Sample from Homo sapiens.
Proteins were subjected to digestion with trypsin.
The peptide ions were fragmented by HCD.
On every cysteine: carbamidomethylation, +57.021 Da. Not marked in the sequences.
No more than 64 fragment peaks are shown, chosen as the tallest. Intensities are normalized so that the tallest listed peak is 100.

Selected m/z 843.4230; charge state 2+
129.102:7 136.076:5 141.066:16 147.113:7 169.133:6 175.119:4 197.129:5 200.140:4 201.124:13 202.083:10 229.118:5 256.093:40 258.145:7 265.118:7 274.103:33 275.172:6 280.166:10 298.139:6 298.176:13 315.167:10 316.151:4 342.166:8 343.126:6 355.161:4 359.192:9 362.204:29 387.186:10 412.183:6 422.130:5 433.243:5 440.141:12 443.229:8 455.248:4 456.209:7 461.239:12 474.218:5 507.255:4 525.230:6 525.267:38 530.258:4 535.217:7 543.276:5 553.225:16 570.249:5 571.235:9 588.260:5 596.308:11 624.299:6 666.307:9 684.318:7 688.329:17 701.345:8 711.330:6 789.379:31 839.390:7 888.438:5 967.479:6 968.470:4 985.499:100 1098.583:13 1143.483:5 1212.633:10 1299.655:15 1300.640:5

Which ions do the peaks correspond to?
y1-H2O (129.102), immonium Y (136.076), b2-H2O (141.066), y1 (147.113), internal-PV-CO (169.133), internal-PV (197.129), internal-LS (201.124), internal-SN (202.083), internal-DL (229.118), b3-H2O (256.093), y2-NH3 (258.145), internal-TY (265.118), b3 (274.103), y2 (275.172), internal-PVT-H2O (280.166), internal-DLS-H2O (298.139), internal-PVT (298.176), internal-LSN (315.167), internal-DLS (316.151), a4 (359.192), y3 (362.204), b4 (387.186), b5-H2O (456.209), internal-PVTY (461.239), b5 (474.218), y4-H2O (507.255), y4 (525.267), b6-H2O (570.249), b6-NH3 (571.235), b6 (588.260), internal-PVTYY (624.299), b7-NH3 (684.318), y5 (688.329), b7 (701.345), internal-PVTYYS (711.330), y6 (789.379), y7 (888.438), y8-H2O (967.479), y8-NH3 (968.470), y8 (985.499), y9 (1098.583), y10 (1212.633), y11 (1299.655)

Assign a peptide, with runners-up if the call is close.
1. GTDLSNLPVTYYSQK: 0.99

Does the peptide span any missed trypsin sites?
No missed cleavages.

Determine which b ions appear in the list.
b3, b4, b5, b6 and b7.

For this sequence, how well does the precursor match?
That is an error of +0.4 ppm, since the calculated m/z is 843.4227.

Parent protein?
Tigger transposable element-derived protein 2 (TIGD2, Q4W5G0), residues 239 to 253.